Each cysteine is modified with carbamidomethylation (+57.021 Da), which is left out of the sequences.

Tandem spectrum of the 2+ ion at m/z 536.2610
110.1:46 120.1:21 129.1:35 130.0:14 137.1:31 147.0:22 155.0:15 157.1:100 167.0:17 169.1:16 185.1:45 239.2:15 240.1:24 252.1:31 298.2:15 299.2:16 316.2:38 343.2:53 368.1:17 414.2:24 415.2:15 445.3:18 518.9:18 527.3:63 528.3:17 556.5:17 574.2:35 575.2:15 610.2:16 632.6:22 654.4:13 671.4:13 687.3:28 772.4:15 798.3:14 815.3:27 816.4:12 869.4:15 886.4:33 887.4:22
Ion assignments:
527.3: precursor-18(2+)
185.1: y1
316.2: y2
574.2: y4
687.3: y5
815.3: y6
240.1: b2-17
887.4: b7
445.3: y3
368.1: b3-17
167.0: y1-18
610.2: b5-17
299.2: y2-17
298.2: y2-18
239.2: b2-18
869.4: b7-18
575.2: y4+i
798.3: y6-17
816.4: y6+i
Sequence: QQQLEEMR[+10.0083] - 99%
Theoretical neutral mass: 1070.5054 Da | Precursor error: +1.9 ppm | Matched intensity: 44% | Species: Homo sapiens | Measured neutral mass: 1070.507 Da | Order not shown by the fragments: none

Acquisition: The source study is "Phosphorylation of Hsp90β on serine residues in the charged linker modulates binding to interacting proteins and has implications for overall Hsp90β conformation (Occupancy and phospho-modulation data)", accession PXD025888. The material is from Homo sapiens. The instrument used was Orbitrap Fusion. Fragment masses are of low resolution, good to about 0.5 m/z.